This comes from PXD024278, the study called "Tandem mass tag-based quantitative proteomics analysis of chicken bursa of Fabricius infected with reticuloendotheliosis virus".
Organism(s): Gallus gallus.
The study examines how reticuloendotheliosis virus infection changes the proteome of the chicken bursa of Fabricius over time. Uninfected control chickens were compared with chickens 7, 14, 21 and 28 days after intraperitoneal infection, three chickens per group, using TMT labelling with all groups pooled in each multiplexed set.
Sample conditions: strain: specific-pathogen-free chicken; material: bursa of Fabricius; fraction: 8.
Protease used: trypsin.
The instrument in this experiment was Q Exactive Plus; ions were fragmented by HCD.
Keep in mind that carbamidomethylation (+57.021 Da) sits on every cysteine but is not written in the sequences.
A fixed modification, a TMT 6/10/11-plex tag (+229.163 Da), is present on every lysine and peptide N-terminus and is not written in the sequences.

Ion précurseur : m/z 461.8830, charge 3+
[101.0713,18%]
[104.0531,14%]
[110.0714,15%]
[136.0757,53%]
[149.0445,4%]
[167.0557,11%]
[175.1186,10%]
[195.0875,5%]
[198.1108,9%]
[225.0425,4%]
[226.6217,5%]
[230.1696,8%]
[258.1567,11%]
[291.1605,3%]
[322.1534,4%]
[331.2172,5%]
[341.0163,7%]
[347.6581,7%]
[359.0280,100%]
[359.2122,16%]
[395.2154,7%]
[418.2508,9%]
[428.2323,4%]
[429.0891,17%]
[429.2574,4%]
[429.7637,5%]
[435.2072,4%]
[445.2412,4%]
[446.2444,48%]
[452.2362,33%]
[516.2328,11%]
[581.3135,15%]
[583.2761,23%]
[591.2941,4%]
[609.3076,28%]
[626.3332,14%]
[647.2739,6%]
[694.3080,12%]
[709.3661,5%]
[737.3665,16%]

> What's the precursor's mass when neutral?
1382.627 Da = 3 × (m/z − 1.00728).

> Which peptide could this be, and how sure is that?
1. ESYQMGHM(ox)R - near certain

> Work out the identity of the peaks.
imm. Y (136.0757); b2 (446.2444); y4-CH4SO (452.2362); b3 (609.3076); y5-CH4SO (583.2761); imm. Q (101.0713); b4 (737.3665); b1 (359.2122); a3 (581.3135); imm. H (110.0714); imm. M (104.0531); y2-CH4SO (258.1567); y4 (516.2328); y1 (175.1186); a2 (418.2508); intact tag (230.1696); y3-CH4SO (395.2154); y5 (647.2739); a4 (709.3661); a1 (331.2172); int(GH) (195.0875); b2-H2O (428.2323); y2 (322.1534); b3-H2O (591.2941)

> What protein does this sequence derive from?
Disintegrin and metalloproteinase domain-containing protein 10 (RCJMB04_11h1, Q5F3N4), residues 740 to 748.